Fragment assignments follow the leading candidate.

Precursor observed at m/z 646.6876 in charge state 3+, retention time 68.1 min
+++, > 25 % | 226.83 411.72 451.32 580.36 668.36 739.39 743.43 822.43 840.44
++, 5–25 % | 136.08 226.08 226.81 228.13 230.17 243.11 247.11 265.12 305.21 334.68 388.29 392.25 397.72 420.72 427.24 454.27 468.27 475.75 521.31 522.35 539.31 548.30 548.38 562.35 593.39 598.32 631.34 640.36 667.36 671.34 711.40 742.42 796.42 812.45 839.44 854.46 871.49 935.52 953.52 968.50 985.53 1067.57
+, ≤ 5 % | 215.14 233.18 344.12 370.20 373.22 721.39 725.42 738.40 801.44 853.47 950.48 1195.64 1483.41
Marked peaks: y1+ +K[TMTpro] 451.32, y2+ +E 580.36, y3+ +Y 743.43, y4+ +Q 871.49, y5+ +N 985.53, b1+ +[TMTpro]-S 392.25, b2+ +F 539.31, b3+ +E 668.36, b4+ +A 739.39, b5+ +T 840.44, b6+ +L 953.52, b7+ +N 1067.57, b8+ +Q 1195.64, y2-H2O+ 562.35, y3-H2O+ 725.42, y4-H2O+ 853.47, y4-NH3+ 854.46, y4-H2O++ 427.24, y5-NH3+ 968.50, b2-H2O+ 521.31, b4-H2O+ 721.39, b5-H2O+ 822.43, b6-H2O+ 935.52, a3+ 640.36, a4+ 711.40, a5+ 812.45, int TL 215.14, int LN 228.13, int NQ 243.11, imm Y 136.08, tag ion 305.21
Shortlist:
* [TMTpro]-SFEATLNQYEK[TMTpro]: 0.99
Modified residues: a TMTpro tag on the N-terminus and a TMTpro tag on K11
Elemental formula: C75[13C]14H138N16[15N]4O27
Precursor mass error: +0.9 ppm
Matched intensity: 73%
Organism: Bdellovibrio bacteriovorus

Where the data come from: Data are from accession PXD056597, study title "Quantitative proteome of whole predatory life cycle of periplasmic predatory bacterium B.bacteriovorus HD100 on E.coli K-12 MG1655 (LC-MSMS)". The origin of the sample is Bdellovibrio bacteriovorus HD100. Experimental condition: strain: HD100 and K-12 MG1655; material: cell pellet; genotype: wild type; medium: Ca/HEPES buffer. The proteins were cleaved with trypsin. The mass spectrometer used for acquisition was Orbitrap Fusion Lumos.